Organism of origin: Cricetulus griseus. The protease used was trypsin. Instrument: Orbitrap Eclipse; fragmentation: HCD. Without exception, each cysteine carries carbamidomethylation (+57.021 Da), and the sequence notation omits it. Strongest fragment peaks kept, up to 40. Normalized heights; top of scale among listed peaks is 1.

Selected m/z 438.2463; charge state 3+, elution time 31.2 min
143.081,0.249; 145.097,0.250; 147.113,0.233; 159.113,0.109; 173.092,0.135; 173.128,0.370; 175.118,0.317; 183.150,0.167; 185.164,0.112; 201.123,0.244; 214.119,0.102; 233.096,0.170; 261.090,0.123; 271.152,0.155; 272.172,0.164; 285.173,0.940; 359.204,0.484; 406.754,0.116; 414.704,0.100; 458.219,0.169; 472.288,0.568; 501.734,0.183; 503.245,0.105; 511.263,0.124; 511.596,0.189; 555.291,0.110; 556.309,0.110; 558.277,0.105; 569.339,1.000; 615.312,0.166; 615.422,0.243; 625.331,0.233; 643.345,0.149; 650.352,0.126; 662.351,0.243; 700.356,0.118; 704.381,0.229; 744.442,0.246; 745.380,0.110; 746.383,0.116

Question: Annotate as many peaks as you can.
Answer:
* 143.08 = b2
* 173.13 = int(LS-CO)
* 175.12 = y1
* 201.12 = int(LS)
* 272.17 = y2
* 285.17 = y5²⁺
* 359.20 = y3
* 472.29 = y4
* 556.31 = b6
* 569.34 = y5
* 625.33 = b7-H2O
* 643.35 = b7

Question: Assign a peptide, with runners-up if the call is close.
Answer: AAVKGESTPLSPR
Confidence in the match: 99%
Other possibilities: n/a

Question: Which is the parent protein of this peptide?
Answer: Rho guanine nucleotide exchange factor 40 (H671_1g2249, A0A061IP88), residues 386 to 398 (shared; other genes: 2).

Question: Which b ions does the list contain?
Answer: b2, b6 and b7.

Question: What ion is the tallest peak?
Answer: m/z: 569.339 | Ion: y5 | Description: the last 5 residues (PLSPR), charge 1+

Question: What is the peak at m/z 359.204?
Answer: The ion y3 accounts for m/z 359.204: the last 3 residues (SPR), charge 1+.